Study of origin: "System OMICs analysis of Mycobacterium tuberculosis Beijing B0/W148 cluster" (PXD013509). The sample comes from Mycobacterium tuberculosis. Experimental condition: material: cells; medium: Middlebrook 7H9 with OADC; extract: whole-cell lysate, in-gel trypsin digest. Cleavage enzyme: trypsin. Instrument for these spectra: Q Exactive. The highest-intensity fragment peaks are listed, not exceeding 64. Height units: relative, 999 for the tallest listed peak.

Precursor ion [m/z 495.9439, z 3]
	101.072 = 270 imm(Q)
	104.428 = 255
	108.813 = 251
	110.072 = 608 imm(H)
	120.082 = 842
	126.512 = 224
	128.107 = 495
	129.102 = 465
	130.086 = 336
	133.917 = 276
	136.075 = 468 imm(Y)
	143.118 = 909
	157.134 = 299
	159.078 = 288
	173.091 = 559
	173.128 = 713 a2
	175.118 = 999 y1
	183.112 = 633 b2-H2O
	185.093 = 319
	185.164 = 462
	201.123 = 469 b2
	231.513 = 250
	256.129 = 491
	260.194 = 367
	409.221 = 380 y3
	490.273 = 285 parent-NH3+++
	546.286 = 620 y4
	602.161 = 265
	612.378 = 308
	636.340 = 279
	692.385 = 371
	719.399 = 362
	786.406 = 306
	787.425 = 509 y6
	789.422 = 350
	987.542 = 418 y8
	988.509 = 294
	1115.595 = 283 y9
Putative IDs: {"VTAVQSLQLHYAR": "almost certain"}
Modifications: none | Chemical formula: C66H108N20O19 | Calculated monoisotopic mass: 1484.8100 Da | Bond coverage: 7 of 12 | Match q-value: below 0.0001 | Protein: Cyclopropane mycolic acid synthase 3 (pcaA, P9WPB3) | Residues: 222-234 | Organism: Mycobacterium tuberculosis | Measured neutral mass: 1484.810 Da | Residues the ladder does not order: V1-T2, A3-V4, S6-L7, Q8-L9, Y11-A12